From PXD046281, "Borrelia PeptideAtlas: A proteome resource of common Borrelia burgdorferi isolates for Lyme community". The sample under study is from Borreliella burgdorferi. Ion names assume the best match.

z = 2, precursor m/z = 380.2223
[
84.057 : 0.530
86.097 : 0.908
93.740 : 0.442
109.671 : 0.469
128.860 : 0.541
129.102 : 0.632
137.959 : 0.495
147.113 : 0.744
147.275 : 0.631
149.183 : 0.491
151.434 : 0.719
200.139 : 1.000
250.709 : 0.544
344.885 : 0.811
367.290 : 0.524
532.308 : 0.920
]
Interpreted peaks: no assignments
Proposed sequence: none found
Measured neutral mass: 758.430 Da